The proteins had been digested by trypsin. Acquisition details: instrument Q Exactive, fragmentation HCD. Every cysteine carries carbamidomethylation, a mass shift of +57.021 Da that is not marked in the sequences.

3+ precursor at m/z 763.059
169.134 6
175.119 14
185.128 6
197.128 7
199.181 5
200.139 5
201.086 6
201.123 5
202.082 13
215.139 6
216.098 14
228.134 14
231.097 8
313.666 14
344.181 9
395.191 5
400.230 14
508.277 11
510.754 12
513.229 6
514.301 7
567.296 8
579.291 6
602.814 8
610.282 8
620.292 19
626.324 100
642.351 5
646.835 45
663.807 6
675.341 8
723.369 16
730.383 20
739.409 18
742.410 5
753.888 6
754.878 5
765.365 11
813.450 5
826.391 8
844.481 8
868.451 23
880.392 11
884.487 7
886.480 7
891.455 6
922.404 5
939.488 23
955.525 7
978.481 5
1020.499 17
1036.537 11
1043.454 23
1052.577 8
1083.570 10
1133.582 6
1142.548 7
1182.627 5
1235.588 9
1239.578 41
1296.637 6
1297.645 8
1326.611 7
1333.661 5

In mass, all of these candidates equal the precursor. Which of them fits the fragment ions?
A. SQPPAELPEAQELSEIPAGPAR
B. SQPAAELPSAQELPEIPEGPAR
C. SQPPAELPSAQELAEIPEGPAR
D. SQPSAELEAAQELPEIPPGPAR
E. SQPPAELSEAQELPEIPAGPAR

Option C.

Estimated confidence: 99%
Annotated peaks: 175.119 (y1), 400.230 (y4), 626.324 (y6), 313.666 (y6²⁺), 739.409 (y7), 868.451 (y8), 939.488 (y9), 1052.577 (y10), 1036.537 (y20²⁺), 216.098 (b2), 610.282 (b6), 723.369 (b7), 978.481 (b10), 1235.588 (b12), 185.128 (LA internal), 201.086 (AE internal), 395.191 (PPAE internal), 508.277 (PPAEL internal), 513.229 (PSAQE internal)